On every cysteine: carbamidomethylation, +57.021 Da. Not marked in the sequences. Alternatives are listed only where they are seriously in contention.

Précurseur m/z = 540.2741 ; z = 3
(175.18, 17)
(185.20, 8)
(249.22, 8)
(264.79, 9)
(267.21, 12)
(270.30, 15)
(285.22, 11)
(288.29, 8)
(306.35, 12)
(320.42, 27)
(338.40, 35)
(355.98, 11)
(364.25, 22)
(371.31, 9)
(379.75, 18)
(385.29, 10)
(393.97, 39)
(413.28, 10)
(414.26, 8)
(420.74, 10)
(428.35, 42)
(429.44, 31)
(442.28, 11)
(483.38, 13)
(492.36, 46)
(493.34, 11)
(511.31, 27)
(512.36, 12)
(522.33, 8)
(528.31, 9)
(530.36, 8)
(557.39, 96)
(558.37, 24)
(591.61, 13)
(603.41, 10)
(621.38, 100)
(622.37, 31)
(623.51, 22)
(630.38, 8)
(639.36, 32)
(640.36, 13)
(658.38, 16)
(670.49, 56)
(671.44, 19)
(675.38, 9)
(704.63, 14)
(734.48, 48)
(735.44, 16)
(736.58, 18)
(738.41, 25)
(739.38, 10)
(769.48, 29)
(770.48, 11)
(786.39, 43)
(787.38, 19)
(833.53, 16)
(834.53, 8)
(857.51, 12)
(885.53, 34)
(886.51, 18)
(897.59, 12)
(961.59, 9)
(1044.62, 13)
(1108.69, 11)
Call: FPEHFQVIEGM[Oxidation]IR
P(correct): 0.99
Not ruled out: none close
Chemical formula: C74H111N19O20S | Precursor mass error: +1.9 ppm | Share of listed intensity explained: 43% | From protein: Uncharacterized protein (Tb06.28P18.1040, Q585M2) | Species: Trypanosoma brucei | Order not shown by the fragments: P2-H4, G10-M11
Marked peaks:
(175.18, 17) [y1]
(185.20, 8) [n/a]
(249.22, 8) [n/a]
(264.79, 9) [n/a]
(267.21, 12) [n/a]
(270.30, 15) [y2-H2O]
(285.22, 11) [n/a]
(288.29, 8) [y2]
(306.35, 12) [n/a]
(320.42, 27) [n/a]
(338.40, 35) [n/a]
(355.98, 11) [n/a]
(364.25, 22) [n/a]
(371.31, 9) [n/a]
(379.75, 18) [n/a]
(385.29, 10) [n/a]
(393.97, 39) [b6^2+]
(413.28, 10) [n/a]
(414.26, 8) [n/a]
(420.74, 10) [n/a]
(428.35, 42) [n/a]
(429.44, 31) [n/a]
(442.28, 11) [n/a]
(483.38, 13) [n/a]
(492.36, 46) [y4]
(493.34, 11) [n/a]
(511.31, 27) [b4]
(512.36, 12) [b4 13C]
(522.33, 8) [n/a]
(528.31, 9) [n/a]
(530.36, 8) [n/a]
(557.39, 96) [n/a]
(558.37, 24) [n/a]
(591.61, 13) [n/a]
(603.41, 10) [y5-H2O]
(621.38, 100) [y5]
(622.37, 31) [y5 13C]
(623.51, 22) [n/a]
(630.38, 8) [a5]
(639.36, 32) [n/a]
(640.36, 13) [n/a]
(658.38, 16) [b5]
(670.49, 56) [n/a]
(671.44, 19) [n/a]
(675.38, 9) [n/a]
(704.63, 14) [n/a]
(734.48, 48) [y6]
(735.44, 16) [y6 13C]
(736.58, 18) [y12^2+]
(738.41, 25) [n/a]
(739.38, 10) [n/a]
(769.48, 29) [n/a]
(770.48, 11) [n/a]
(786.39, 43) [b6]
(787.38, 19) [b6 13C]
(833.53, 16) [y7]
(834.53, 8) [y7 13C]
(857.51, 12) [n/a]
(885.53, 34) [b7]
(886.51, 18) [b7 13C]
(897.59, 12) [n/a]
(961.59, 9) [y8]
(1044.62, 13) [n/a]
(1108.69, 11) [y9]

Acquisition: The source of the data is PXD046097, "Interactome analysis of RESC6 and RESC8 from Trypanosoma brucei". Sample origin: Trypanosoma brucei. The sample: strain: procyclic form 29-13; material: mitochondrial extract; extract: streptavidin pulldown of biotinylated proteins; genotype: RESC6-TurboID, RESC14 RNAi. Proteins were cut into peptides with trypsin. Mass spectrometer Orbitrap Fusion Lumos, fragmentation HCD. Fragment masses are of low resolution, good to about 0.5 m/z.